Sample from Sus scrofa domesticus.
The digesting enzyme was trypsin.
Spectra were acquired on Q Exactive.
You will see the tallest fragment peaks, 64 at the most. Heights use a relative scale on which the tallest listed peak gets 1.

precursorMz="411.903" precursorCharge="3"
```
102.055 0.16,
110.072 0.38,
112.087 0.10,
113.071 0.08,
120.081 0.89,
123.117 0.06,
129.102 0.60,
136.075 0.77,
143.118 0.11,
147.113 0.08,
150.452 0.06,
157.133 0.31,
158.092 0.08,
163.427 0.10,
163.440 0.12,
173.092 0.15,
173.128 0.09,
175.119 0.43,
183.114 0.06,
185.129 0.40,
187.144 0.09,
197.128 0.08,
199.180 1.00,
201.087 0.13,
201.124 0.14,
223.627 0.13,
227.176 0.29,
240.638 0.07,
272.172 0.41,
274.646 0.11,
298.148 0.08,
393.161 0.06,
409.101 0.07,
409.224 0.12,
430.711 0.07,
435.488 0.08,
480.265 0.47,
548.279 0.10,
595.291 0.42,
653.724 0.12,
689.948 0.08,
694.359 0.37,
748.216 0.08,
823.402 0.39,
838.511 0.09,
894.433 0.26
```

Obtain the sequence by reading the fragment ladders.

With a charge of 3+, the precursor at m/z 411.903 amounts to 1232.687 Da as a neutral molecule.

y series, read from the C-terminus, starting from water plus a proton (19.018):
y1 175.119: +156.101 = R
y2 272.172: +97.053 = P
y3 409.224: +137.052 = H
y4 480.265: +71.041 = A
y5 595.291: +115.026 = D
y6 694.359: +99.068 = V
y7 823.402: +129.043 = E
y8 894.433: +71.031 = A
What remains between the final y ion and the whole peptide (MH+)? 339.26 = a gap (residues unknown)

What the steps support is [339.26 Da]AEVDAHPR; they leave the rest open.

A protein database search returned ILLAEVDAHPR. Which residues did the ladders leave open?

Gap 339.26 -> ILL (339.252)
Whole peptide: calculated 1232.688 Da, measured 1232.687.

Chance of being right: 99%
Fragment matches: 102.055 -> imm. E, 110.072 -> imm. H, 112.087 -> imm. R-NH3, 157.133 -> int(LA-CO), 158.092 -> y_1-NH3, 173.092 -> int(AE-CO), 175.119 -> y_1, 185.129 -> int(LA), 199.180 -> a_2, 201.087 -> int(AE), 227.176 -> b_2, 240.638 -> y_4^2, 272.172 -> y_2, 298.148 -> y_5^2, 409.224 -> y_3, 480.265 -> y_4, 595.291 -> y_5, 694.359 -> y_6, 823.402 -> y_7, 894.433 -> y_8